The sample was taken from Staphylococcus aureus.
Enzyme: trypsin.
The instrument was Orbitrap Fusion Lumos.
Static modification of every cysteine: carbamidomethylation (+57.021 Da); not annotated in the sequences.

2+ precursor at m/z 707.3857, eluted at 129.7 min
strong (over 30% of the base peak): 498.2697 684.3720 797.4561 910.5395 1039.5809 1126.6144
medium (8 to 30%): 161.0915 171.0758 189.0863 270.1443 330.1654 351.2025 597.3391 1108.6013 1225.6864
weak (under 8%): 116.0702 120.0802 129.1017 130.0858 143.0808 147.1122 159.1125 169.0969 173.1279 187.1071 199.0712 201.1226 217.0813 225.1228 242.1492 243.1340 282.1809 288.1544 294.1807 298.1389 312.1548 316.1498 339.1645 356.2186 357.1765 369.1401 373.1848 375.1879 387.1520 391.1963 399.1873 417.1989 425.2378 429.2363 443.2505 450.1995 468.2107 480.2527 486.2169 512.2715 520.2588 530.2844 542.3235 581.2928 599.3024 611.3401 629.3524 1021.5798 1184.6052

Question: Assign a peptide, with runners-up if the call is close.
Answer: STVSELLSVFGFK
Probability: 99%

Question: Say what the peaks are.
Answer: 147.1122 = y1, 294.1807 = y2, 351.2025 = y3, 498.2697 = y4, 597.3391 = y5, 684.3720 = y6, 797.4561 = y7, 910.5395 = y8, 1039.5809 = y9, 1126.6144 = y10, 1225.6864 = y11, 189.0863 = b2, 288.1544 = b3, 375.1879 = b4, 129.1017 = y1-H2O, 130.0858 = y1-NH3, 1021.5798 = y9-H2O, 1108.6013 = y10-H2O, 171.0758 = b2-H2O, 270.1443 = b3-H2O, 357.1765 = b4-H2O, 486.2169 = b5-H2O, 599.3024 = b6-H2O, 161.0915 = a2, 159.1125 = internal VS-CO, 169.0969 = internal VS-H2O, 173.1279 = internal TV-CO, 187.1071 = internal VS, 199.0712 = internal SE-H2O, 201.1226 = internal TV, 217.0813 = internal SE, 225.1228 = internal EL-H2O, 243.1340 = internal EL, 298.1389 = internal VSE-H2O, 312.1548 = internal SEL-H2O, 316.1498 = internal VSE, 330.1654 = internal SEL, 356.2186 = internal ELL, 391.1963 = internal SVFG, 417.1989 = internal TVSE, 429.2363 = internal VSEL, 443.2505 = internal SELL, 120.0802 = Imm-F

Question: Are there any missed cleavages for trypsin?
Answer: No site was missed.

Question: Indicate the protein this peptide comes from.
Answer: Dephospho-CoA kinase (coaE, P63830), residues 16 to 28.

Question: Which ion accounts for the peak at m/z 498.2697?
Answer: m/z 498.2697 is y4: the last 4 residues (FGFK), charge 1+.